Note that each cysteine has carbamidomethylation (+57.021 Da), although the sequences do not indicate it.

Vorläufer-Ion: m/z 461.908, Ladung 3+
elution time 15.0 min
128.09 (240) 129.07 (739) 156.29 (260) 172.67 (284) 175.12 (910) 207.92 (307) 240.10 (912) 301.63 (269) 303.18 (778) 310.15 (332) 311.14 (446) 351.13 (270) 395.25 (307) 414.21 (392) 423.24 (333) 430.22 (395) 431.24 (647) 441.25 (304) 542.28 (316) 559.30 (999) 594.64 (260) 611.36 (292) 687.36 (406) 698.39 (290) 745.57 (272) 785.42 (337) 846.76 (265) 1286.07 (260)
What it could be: {"QQALQQQQQGAR": "near certain, 99%"}
PTMs: none | Chemical formula: C55H94N22O20 | Monoisotopic mass: 1382.7015 Da | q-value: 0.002 | From protein: Cyclin-T-like (LOC113504303, A0A7E5WQB7) | Taxon: Trichoplusia ni | Measured neutral mass: 1382.702 Da | Order not shown by the fragments: Q1-L4, G10-A11
Identified fragments: 175.12 = y1; 303.18 = y3; 431.24 = y4; 559.30 = y5; 687.36 = y6; 441.25 = b4; 414.21 = y4-NH3; 542.28 = y5-NH3; 240.10 = b2-NH3; 310.15 = b3-H2O; 311.14 = b3-NH3; 423.24 = b4-H2O; 129.07 = internal GA

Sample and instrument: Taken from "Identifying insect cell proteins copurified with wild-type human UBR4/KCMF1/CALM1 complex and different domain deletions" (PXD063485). This one is from Trichoplusia ni. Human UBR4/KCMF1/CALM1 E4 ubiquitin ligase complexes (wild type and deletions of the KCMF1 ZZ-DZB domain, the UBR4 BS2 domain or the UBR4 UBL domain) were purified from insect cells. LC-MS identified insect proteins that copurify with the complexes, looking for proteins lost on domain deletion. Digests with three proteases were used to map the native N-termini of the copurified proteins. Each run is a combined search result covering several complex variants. Protease: trypsin. Data were collected with HCD fragmentation on Orbitrap Exploris 480.